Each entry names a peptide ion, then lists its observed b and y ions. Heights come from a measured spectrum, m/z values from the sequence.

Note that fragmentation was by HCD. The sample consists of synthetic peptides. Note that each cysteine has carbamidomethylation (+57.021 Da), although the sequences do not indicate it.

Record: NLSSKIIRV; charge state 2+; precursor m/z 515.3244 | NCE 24
118.086 35 y1
228.134 406 b2
274.187 62 y2
387.271 70 y3
401.761 662 y7++
456.785 135 b8++
458.303 156 y8++
500.355 164 y4
530.293 50 b5
715.482 267 y6
802.515 999 y7

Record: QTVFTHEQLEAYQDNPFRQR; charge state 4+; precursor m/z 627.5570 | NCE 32
175.119 103 y1
230.114 92 b2
303.178 36 y2
352.204 58 y5++
408.535 24 y9+++
409.225 804 y6++
422.203 37 b7++
466.738 128 y7++
530.768 278 y8++
612.299 550 y9++
644.310 497 y15+++
647.818 999 y10++
677.993 328 y16+++
712.339 910 y11++
724.346 23 b12++
727.015 412 y17+++
760.038 202 y18+++
768.881 516 y12++
788.376 23 b13++
793.721 76 y19+++
817.443 72 y6
832.911 459 y13++
843.400 64 b7
897.432 623 y14++
965.961 117 y15++
1016.485 85 y16++
1090.019 36 y17++

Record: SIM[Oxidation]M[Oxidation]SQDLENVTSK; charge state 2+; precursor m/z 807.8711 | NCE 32
147.113 202 y1
201.123 360 b2
234.145 479 y2
335.193 999 y3
348.159 573 b3
434.261 218 y4
495.194 99 b4
517.262 16 y9++
548.304 445 y5
582.226 49 b5
634.295 31 y11++
677.346 424 y6
707.813 479 y12++
710.285 41 b6
764.355 33 y13++
790.430 351 y7
825.312 39 b7
905.457 531 y8
938.396 25 b8
1033.516 329 y9
1067.438 26 b9
1120.548 747 y10
1181.481 27 b10
1267.583 286 y11
1280.550 19 b11
1414.619 71 y12

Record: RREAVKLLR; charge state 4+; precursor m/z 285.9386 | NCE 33
157.108 167 b2++
175.119 990 y1
201.147 17 y3++
221.630 833 b3++
257.148 506 b4++
288.203 999 y2
306.682 89 b5++
313.210 25 b2
370.730 184 b6++
401.287 428 y3
442.252 16 b3
513.289 83 b4
529.382 62 y4
612.358 49 b5

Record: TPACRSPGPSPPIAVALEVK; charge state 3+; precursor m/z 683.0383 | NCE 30
147.113 89 y1
199.108 93 b2
246.181 142 y2
270.145 35 b3
375.224 21 y3
414.195 40 b8++
462.721 51 b9++
470.297 85 y9++
488.308 21 y4
506.237 228 b10++
518.824 999 y10++
554.764 86 b11++
559.345 56 y5
586.277 24 b5
603.290 41 b12++
610.866 12 y12++
658.413 63 y6
659.832 33 b13++
673.309 41 b6
687.903 24 y14++
695.351 76 b14++
729.451 132 y7
744.885 39 b15++
780.404 82 b16++
809.470 17 y16++
827.383 151 b8
842.535 56 y8
889.485 84 y17++
901.467 15 b18++
925.004 160 y18++
939.587 364 y9
973.530 40 y19++
1011.468 310 b10
1036.640 197 y10
1123.672 42 y11
1277.746 16 y13

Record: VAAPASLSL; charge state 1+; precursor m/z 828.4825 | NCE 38
132.102 74 y1
171.113 999 b2
219.134 881 y2
242.150 423 b3
332.218 42 y3
339.203 335 b4
410.240 171 b5
419.250 29 y4
497.272 74 b6
587.340 383 y6
658.377 29 y7

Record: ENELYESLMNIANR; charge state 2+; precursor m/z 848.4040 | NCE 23
175.119 80 y1
244.093 109 b2
289.162 218 y2
360.199 431 y3
373.135 403 b3
486.219 244 b4
587.326 408 y5
649.283 234 b5
718.366 675 y6
726.861 84 y12++
778.325 155 b6
831.451 339 y7
865.357 104 b7
918.483 738 y8
1047.525 842 y9
1109.482 137 b9
1210.589 999 y10
1323.673 203 y11
1336.609 112 b11

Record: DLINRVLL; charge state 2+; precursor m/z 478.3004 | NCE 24
132.102 300 y1
229.118 563 b2
245.186 290 y2
306.677 62 b5++
344.254 15 y3
356.211 201 b6++
364.245 216 y6++
412.753 162 b7++
420.787 24 y7++
500.355 64 y4
612.346 126 b5
614.398 761 y5
711.415 675 b6
727.482 999 y6
824.499 480 b7

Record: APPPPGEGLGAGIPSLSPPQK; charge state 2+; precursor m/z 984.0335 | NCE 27
169.097 170 b2
266.150 101 b3
363.203 43 b4
372.224 17 y3
469.277 185 y4
547.814 15 y11++
556.309 47 y5
646.320 28 b7
802.936 43 y17++
816.425 20 b9
851.462 185 y18++
853.478 108 y8
899.989 999 y19++
948.515 262 y20++
1023.583 14 y10
1114.589 49 b13
1151.642 37 y12
1321.747 38 y14
1498.790 42 b17
1604.864 60 y17
1701.917 100 y18
1798.970 129 y19

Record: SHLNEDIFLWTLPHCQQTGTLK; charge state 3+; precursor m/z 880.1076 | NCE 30
147.113 252 y1
225.098 999 b2
260.197 77 y2
338.182 387 b3
519.314 70 y5
581.268 86 b5
585.290 572 y10++
696.295 92 b6
809.379 200 b7
935.461 145 y8
956.447 402 b8
1069.531 145 b9
1072.520 87 y9
1169.573 924 y10
1282.657 84 y11
1383.705 120 y12
1569.784 128 y13

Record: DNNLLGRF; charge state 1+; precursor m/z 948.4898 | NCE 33
166.086 31 y1
230.077 400 b2
322.187 35 y2
344.120 626 b3
379.209 78 y3
457.204 496 b4
492.293 65 y4
570.288 83 b5
605.377 57 y5
627.310 23 b6
719.420 42 y6
783.411 168 b7
833.463 999 y7